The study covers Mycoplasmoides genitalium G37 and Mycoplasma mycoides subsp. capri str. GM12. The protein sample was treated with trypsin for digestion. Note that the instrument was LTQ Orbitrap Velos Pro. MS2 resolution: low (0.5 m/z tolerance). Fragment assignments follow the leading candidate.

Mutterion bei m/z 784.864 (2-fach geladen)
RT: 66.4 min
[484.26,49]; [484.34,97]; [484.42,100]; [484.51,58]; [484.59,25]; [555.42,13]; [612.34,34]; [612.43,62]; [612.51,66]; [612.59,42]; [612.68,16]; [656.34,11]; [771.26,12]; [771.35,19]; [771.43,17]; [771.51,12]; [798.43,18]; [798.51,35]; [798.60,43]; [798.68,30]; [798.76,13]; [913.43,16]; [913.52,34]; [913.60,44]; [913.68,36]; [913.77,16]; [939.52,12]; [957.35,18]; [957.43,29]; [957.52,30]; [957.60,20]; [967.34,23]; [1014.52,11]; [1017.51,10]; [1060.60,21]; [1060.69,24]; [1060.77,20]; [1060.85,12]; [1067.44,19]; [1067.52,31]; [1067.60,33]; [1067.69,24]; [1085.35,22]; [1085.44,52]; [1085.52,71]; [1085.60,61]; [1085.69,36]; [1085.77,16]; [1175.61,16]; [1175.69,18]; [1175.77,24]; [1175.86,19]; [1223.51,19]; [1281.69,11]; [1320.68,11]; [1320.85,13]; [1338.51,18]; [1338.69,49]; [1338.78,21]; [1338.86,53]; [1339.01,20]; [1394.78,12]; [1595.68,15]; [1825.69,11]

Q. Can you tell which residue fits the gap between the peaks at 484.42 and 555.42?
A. The two peaks differ by 71.00; this matches alanine (A), residue mass 71.04.

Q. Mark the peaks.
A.
484.42  y4
555.42  y5
612.51  y6
798.60  y8
913.60  y9
1060.69  y10
1175.77  y11
1338.86  y12
656.34  b5
771.35  b6
957.52  b8
1014.52  b9
1085.52  b10
1281.69  b12
1394.78  b13
1320.68  y12-H2O
939.52  b8-H2O
1067.60  b10-H2O

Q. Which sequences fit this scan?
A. TEYDFDGEGAPVIR
Confidence in the match: confident